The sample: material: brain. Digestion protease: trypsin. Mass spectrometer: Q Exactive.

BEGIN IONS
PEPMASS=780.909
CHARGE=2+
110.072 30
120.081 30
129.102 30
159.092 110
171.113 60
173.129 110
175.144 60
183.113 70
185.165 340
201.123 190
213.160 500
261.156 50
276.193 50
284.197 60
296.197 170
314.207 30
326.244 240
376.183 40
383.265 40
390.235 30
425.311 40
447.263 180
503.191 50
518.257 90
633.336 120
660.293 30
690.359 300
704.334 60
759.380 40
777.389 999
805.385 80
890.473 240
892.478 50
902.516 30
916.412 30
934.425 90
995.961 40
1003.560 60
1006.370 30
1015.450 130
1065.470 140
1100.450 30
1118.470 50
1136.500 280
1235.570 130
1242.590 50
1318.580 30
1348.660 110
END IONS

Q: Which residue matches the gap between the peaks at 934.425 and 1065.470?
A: Here the gap is 131.045, a match for methionine (M) with its residue mass of 131.040.

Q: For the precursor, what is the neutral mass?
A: 1559.803 Da, calculated as (m/z − 1.00728) × 2.

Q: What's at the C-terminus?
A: Lysine (K)

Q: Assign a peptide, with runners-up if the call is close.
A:
- IVLVAMETWAADNK [secure]

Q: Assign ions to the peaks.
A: {"y2": 261.156, "y3": 376.183, "y5": 518.257, "y6": 704.334, "y7": 805.385, "y8": 934.425, "y9": 1065.470, "y10": 1136.500, "y11": 1235.570, "y12": 1348.660, "b2": 213.160, "b3": 326.244, "b4": 425.311, "y1-18": 129.102, "y8-18": 916.412, "a2": 185.165, "int(VA)": 171.113, "int(LVA)": 284.197, "int(VLVA)": 383.265, "immonium W": 159.092}